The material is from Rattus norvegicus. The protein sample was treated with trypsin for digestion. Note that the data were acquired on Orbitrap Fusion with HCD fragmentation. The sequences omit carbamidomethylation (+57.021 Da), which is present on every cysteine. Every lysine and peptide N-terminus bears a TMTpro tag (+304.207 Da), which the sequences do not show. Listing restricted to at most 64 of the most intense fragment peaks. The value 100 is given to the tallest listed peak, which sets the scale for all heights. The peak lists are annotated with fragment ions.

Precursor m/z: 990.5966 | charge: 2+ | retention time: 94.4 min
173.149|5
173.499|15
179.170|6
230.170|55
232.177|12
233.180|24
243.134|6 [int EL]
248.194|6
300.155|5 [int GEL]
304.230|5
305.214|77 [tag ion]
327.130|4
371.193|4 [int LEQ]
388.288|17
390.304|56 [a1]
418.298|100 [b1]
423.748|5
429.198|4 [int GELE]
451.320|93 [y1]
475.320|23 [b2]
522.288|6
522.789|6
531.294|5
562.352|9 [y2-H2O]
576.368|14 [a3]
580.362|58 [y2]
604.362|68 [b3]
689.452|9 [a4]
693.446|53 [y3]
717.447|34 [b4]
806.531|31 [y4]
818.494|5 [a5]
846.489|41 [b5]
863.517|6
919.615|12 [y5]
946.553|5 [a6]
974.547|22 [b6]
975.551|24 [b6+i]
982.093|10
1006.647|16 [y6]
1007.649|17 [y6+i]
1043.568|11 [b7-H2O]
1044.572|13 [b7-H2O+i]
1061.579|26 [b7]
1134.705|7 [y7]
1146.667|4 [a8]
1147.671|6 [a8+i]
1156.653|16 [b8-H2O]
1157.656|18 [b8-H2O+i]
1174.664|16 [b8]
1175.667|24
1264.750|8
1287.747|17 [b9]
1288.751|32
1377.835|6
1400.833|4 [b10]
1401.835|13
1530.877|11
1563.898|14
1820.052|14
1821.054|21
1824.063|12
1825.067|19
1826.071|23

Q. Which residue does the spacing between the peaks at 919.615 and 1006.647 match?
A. Observed 87.032, residue mass 87.032, matched to serine (S).

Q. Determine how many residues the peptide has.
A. 12 residues long.

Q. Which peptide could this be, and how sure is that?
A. IGELEQSLLLEK
ID confidence: 99%
Competing matches: -

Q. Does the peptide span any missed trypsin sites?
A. Count: 0.

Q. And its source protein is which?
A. CAP-Gly domain-containing linker protein 2 (Clip2, O55156), residues 471 to 482.

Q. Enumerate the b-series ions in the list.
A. b1, b2, b3, b4, b5, b6, b7, b8, b9 and b10.

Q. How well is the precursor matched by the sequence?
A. The calculated m/z is 990.5973, so the error is -0.7 ppm.